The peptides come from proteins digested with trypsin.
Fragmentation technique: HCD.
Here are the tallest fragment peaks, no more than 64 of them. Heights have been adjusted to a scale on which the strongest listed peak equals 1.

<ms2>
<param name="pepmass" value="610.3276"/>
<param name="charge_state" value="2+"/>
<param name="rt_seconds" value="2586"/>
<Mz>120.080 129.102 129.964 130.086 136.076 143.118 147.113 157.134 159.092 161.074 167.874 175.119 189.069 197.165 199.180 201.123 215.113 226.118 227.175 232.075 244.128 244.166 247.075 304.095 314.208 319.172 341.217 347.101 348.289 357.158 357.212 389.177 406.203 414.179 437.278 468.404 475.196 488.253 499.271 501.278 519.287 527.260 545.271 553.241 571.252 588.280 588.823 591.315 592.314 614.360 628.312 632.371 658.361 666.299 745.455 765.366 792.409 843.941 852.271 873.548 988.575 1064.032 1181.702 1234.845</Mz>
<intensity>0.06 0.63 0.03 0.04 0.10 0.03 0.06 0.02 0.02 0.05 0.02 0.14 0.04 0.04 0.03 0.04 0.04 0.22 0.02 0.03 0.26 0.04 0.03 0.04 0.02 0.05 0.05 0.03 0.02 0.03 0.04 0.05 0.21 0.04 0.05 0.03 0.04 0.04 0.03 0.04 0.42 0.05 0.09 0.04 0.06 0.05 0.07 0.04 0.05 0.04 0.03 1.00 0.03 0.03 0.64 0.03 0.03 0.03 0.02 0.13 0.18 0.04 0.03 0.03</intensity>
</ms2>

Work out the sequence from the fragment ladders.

The 2+ precursor at m/z 610.3276 corresponds to a neutral mass of 1218.641 Da.

y series | from C-terminus | start H2O + H+ (19.018):
y1 175.119: +156.101 = R
y3 319.172: +144.053 = a gap that could be G + S
y4 406.203: +87.031 = S
y5 519.287: +113.084 = L/I
y6 632.371: +113.084 = L/I
y7 745.455: +113.084 = L/I
y8 873.548: +128.093 = K
y9 988.575: +115.027 = D
Spacing between the final y ion and MH+: 231.07 = a gap that could be A + C(+57.02)

b ions in order from the N-terminus, measured from a proton (1.007):
b2 232.075: +231.068 = a gap that could be A + C(+57.02)
b3 347.101: +115.026 = D
b4 475.196: +128.095 = K
b5 588.280: +113.084 = L/I

Sequence with mass gaps: <231.068>DKLLLS<144.053>R. Mass does not tell L from I, so L stands for either.

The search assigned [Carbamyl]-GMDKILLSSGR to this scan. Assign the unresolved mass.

The gap of 231.068 is [Carbamyl]-GM, calculated 231.068.
The gap of 144.053 is SG, calculated 144.053.
Whole peptide: calculated 1218.639 Da, measured 1218.641.

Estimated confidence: secure
Fragment annotation: 175.119 = y1; 199.180 = internal IL-CO; 201.123 = internal LS; 215.113 = y2-NH3; 227.175 = internal IL; 232.075 = b2; 244.128 = internal DK; 247.075 = internal MD; 314.208 = internal LLS; 319.172 = y3; 347.101 = b3; 357.212 = internal DKI; 389.177 = y4-NH3; 406.203 = y4; 437.278 = y8^2; 475.196 = b4; 488.253 = internal MDKI; 501.278 = y5-H2O; 519.287 = y5; 571.252 = b5-NH3; 588.280 = b5; 614.360 = y6-H2O; 632.371 = y6; 745.455 = y7; 873.548 = y8; 988.575 = y9